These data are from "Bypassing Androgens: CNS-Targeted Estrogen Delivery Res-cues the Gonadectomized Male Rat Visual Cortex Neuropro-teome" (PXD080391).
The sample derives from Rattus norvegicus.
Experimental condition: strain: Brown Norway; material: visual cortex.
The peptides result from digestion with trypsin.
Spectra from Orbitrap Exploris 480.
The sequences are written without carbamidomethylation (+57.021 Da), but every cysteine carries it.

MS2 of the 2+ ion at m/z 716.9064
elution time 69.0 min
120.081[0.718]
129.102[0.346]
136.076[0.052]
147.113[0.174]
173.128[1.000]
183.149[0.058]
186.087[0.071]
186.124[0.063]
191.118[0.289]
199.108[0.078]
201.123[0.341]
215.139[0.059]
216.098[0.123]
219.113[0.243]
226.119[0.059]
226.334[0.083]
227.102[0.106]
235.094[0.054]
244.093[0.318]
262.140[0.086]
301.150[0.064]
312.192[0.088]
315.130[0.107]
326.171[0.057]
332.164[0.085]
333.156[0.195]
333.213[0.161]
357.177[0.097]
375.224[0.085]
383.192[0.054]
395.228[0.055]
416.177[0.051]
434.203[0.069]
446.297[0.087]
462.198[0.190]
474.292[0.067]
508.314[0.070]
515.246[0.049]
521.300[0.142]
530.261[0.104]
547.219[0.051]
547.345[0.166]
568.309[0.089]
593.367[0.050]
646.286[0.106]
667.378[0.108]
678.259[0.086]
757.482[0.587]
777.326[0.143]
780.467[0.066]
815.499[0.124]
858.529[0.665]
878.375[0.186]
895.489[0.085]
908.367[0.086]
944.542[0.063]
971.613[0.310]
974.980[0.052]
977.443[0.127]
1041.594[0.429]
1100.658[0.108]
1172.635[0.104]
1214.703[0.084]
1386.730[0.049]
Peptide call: FANEITPITISVK [high]
Theoretical neutral mass: 1431.7973 Da
Mass error: +0.6 ppm
Matched intensity: 46%
Backbone bonds with an ion: 9 of 12
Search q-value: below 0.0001
Organism: Rattus norvegicus
Observed mass: 1431.798 Da
Peak labels: 147.113 [y1 +K], 333.213 [y3 +SV], 446.297 [y4 +I], 547.345 [y5 +T], 757.482 [y7 +PI], 858.529 [y8 +T], 971.613 [y9 +I], 1100.658 [y10 +E], 1214.703 [y11 +N], 219.113 [b2 +FA], 333.156 [b3 +N], 462.198 [b4 +E], 129.102 [y1-H2O], 191.118 [a2], 434.203 [a4], 312.192 [ITP internal], 315.130 [ANE internal], 357.177 [NEI internal], 120.081 [imm(F)]
Probable second peptide in the scan: SIMMDGKDVMPEVNKVLDK (3+, m/z 717.03): 201.123 [b2], 262.140 [y2], 332.164 [b3], 375.224 [y3], 474.292 [y4], 815.499 [y7], 878.375 [b8], 944.542 [y8], 977.443 [b9], 1041.594 [y9], 1172.635 [y10], 1386.730 [y12]